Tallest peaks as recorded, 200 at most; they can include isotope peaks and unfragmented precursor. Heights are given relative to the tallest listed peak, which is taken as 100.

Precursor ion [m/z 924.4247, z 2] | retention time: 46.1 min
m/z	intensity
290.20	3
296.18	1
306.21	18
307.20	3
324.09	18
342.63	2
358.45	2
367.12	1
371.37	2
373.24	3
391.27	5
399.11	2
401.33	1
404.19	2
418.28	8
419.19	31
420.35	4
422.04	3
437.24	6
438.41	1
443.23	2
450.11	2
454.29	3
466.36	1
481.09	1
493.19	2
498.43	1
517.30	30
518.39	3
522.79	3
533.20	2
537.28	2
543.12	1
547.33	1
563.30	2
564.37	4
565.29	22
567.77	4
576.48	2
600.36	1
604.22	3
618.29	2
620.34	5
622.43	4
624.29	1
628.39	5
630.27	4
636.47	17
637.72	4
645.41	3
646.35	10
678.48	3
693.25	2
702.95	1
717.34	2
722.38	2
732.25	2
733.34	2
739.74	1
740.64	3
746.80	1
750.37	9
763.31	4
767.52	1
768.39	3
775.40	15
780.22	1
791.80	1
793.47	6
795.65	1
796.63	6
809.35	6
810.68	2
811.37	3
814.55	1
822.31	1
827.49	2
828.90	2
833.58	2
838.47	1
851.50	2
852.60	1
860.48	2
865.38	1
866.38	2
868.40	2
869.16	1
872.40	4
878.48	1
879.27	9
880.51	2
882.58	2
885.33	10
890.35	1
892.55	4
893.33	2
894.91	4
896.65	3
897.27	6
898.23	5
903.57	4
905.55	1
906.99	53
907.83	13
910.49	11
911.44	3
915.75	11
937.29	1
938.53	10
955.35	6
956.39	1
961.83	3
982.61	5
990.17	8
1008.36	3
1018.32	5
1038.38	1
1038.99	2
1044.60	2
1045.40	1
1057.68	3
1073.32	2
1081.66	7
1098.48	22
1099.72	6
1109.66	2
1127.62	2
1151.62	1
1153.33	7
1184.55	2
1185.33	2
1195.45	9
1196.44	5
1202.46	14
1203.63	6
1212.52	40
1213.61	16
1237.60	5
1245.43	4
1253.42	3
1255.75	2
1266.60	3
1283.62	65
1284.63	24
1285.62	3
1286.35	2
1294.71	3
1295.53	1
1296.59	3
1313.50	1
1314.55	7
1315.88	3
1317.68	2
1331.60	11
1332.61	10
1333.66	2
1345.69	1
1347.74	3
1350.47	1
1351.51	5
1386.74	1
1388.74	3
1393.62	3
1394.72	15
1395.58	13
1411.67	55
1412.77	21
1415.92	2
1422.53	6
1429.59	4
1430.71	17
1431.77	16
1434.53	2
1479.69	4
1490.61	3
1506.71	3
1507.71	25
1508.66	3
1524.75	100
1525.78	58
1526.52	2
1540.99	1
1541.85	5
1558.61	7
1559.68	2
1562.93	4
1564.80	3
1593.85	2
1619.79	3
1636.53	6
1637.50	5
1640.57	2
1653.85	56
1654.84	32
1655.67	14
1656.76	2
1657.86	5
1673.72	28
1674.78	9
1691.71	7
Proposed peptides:
1. [Carbamidomethyl]-HELQANC[Carbamidomethyl]YEEVKDR (70%)
2. H[Carbamidomethyl]ELQANC[Carbamidomethyl]YEEVKDR (15%)
Organism: Canis lupus
Observed mass: 1846.835 Da
What each peak is under the best match: 290.20 = y2, 306.21 = b2-H2O, 324.09 = b2, 418.28 = y3, 419.19 = b3-H2O, 420.35 = b3-H2O M+1, 437.24 = b3, 438.41 = b3 M+1, 517.30 = y4, 518.39 = y4 M+1, 565.29 = b4, 618.29 = b5-H2O, 628.39 = y5-H2O, 636.47 = b5, 646.35 = y5, 722.38 = a6, 750.37 = b6, 775.40 = y6, 910.49 = b7, 911.44 = b7 M+1, 915.75 = parent-H2O(2+), 938.53 = y7, 1098.48 = y8, 1195.45 = y9-NH3, 1196.44 = y9-NH3 M+1, 1202.46 = b9, 1203.63 = b9 M+1, 1212.52 = y9, 1213.61 = y9 M+1, 1266.60 = y10-NH3, 1283.62 = y10, 1284.63 = y10 M+1, 1314.55 = b10-NH3, 1331.60 = b10, 1332.61 = b10 M+1, 1393.62 = y11-H2O, 1394.72 = y11-NH3, 1395.58 = y11-NH3 M+1, 1411.67 = y11, 1412.77 = y11 M+1, 1430.71 = b11, 1431.77 = b11 M+1, 1506.71 = y12-H2O, 1507.71 = y12-NH3, 1508.66 = y12-NH3 M+1, 1524.75 = y12, 1525.78 = y12 M+1, 1653.85 = y13, 1654.84 = y13 M+1, 1673.72 = b13, 1674.78 = b13 M+1

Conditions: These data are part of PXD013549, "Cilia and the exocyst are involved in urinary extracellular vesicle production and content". Sample organism: Canis lupus familiaris. Sample conditions: strain: MDCK; material: extracellular vesicles from conditioned medium; medium: MEM with 5% exosome-depleted FBS; extract: ultracentrifugation pellet, tryptic digest. Proteins were proteolysed with trypsin. Recorded on LTQ Orbitrap Elite. The fragment scans are low resolution (about ±0.5 m/z).